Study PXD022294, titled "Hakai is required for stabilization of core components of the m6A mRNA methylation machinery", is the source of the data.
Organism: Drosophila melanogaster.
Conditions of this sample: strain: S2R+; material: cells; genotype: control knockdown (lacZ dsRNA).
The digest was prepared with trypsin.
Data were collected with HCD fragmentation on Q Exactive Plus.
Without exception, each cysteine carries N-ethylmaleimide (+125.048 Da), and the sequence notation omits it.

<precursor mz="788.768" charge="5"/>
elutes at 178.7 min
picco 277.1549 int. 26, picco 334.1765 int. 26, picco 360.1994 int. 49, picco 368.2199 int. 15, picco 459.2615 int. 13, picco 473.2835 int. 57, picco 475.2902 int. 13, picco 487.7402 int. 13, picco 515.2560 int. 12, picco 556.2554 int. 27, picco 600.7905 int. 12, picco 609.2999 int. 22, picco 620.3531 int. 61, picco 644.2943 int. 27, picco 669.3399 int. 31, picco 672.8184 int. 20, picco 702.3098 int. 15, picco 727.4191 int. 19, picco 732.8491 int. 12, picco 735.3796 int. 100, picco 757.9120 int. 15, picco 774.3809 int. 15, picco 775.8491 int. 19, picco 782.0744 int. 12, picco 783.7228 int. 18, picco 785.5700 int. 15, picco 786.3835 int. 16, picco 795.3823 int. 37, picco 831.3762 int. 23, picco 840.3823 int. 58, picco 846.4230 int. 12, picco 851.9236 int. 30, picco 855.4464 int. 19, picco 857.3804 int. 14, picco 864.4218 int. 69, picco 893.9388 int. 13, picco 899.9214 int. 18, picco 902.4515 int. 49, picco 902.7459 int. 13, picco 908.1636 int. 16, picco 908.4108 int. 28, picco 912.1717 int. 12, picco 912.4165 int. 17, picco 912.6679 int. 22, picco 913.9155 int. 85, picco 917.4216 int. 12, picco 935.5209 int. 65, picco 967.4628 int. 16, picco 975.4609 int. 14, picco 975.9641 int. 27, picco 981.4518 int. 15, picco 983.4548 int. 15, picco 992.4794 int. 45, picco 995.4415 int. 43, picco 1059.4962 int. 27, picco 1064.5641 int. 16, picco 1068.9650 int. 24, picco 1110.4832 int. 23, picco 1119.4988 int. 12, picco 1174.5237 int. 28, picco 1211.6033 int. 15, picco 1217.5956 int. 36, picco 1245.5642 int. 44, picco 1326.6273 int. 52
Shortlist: {"LYSIIHPEEHDESEFYM[+15.9949]TLEKDPQQEDFLQGR": "99%"}
Matched intensity: 58%; Bond coverage: 15 of 31; Taxon: Drosophila melanogaster
Peak labels: y_6 735.3796; b_15++ 913.9155; y_7 864.4218; y_5 620.3531; b_14++ 840.3823; y_4 473.2835; y_3 360.1994; y_15++ 902.4515; y_8 992.4794; b_16++ 995.4415; y_13++ 795.3823; y_10 1217.5956; y_14++ 851.9236; b_22+++ 908.4108; y_16++ 975.9641; b_2 277.1549; b_17++ 1068.9650; b_18-H2O++ 1110.4832; b_14-H2O++ 831.3762; y_10++ 609.2999; b_6 727.4191; y_13-H2O++ 786.3835; b_24+++ 983.4548; y_8-NH3 975.4609; y_8-H2O++ 487.7402; y_15-NH3++ 893.9388; b_4-H2O 459.2615; b_18++ 1119.4988; y_10-NH3++ 600.7905